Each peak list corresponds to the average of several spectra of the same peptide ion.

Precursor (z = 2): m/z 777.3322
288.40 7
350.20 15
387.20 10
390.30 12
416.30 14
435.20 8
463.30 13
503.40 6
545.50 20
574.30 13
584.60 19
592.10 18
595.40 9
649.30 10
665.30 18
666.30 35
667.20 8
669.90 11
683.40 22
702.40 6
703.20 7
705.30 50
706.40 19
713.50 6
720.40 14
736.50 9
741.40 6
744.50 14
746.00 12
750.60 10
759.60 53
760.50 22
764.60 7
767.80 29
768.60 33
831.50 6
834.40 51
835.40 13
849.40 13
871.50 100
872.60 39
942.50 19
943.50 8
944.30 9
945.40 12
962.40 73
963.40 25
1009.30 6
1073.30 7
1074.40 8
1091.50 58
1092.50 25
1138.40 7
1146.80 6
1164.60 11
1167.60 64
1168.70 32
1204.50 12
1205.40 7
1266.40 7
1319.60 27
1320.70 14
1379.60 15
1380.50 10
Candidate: SM(ox)DLEQEC(cam)EQLR
Match confidence: 99%
Modifications: oxidation on M2 and carbamidomethylation on C8; Molecular formula: C60H100N18O26S2; Backbone bonds with an ion: 10 of 11; Protein: DNA-directed RNA polymerase subunit beta' (rpoC, P0A8T7); Species: Escherichia coli; Residues whose order the peaks leave open: S1-M2
Fragment ions: y7 = 962.40 | y8 = 1091.50 | y6 = 834.40 | y5 = 705.30 | p-H2O++ = 768.60 | y10 = 1319.60 | y7 iso1 = 963.40 | y8 iso1 = 1092.50 | y4 = 545.50 | y5 iso1 = 706.40 | b5 = 592.10 | b3 = 350.20 | b11 = 1379.60 | y10 iso1 = 1320.70 | y3 = 416.30 | b6 = 720.40 | y6 iso1 = 835.40 | b7 = 849.40 | b4 = 463.30 | b5-H2O = 574.30 | y7-NH3 = 945.40 | y9 = 1204.50 | b11 iso1 = 1380.50 | a4 = 435.20 | y8-NH3 = 1074.40 | b10 = 1266.40 | y8-H2O = 1073.30 | y2 = 288.40 | b6-NH3 = 703.20 | b9 = 1138.40 | y9 iso1 = 1205.40 | b8 = 1009.30 | b6-H2O = 702.40 | b7-H2O = 831.50

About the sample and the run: Source species: Escherichia coli. Method used for fragmentation: CID. Expect fragment mass errors of up to 0.5 m/z.